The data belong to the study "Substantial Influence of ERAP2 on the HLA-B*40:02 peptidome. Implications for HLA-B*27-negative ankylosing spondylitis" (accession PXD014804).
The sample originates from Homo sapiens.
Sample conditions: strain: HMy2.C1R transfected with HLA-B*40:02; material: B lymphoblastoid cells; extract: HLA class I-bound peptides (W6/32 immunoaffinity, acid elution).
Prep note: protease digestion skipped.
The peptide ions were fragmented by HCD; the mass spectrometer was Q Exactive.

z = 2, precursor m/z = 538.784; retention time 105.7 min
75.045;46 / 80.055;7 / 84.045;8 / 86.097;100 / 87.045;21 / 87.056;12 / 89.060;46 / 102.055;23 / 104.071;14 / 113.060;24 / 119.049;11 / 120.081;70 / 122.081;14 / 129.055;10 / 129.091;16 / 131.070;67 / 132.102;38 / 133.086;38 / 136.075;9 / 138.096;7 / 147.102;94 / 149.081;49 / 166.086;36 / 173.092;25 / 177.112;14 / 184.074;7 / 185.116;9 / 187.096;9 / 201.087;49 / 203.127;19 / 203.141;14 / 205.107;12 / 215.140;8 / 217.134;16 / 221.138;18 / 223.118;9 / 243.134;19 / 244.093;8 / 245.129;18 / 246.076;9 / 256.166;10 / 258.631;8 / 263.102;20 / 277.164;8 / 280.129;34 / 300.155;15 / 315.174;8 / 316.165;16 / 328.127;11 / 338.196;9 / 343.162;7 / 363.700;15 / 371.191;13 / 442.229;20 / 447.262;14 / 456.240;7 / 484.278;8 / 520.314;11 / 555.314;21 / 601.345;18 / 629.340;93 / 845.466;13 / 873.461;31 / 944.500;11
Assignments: 166.086 is y(1) +F, 280.129 is y(2) +N, 201.087 is b(2) +AE, 300.155 is b(3) +V, 371.191 is b(4) +A, 442.229 is b(5) +A, 555.314 is b(6) +L, 263.102 is y(2)-NH3, 173.092 is a(2), 256.166 is int. AAL, 84.045 is immonium E-H2O, 86.097 is immonium L/I, 87.056 is immonium N, 102.055 is immonium E, 120.081 is immonium F
Leading candidate: AEVAALLENF (firm, 99%)
Elemental formula: C49H77N11O16
Calculated monoisotopic mass: 1075.5550 Da
Matched intensity: 32%
Bond coverage: 7 of 9
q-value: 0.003
Organism: Homo sapiens
Order not shown by the fragments: A1-E2, L7-E8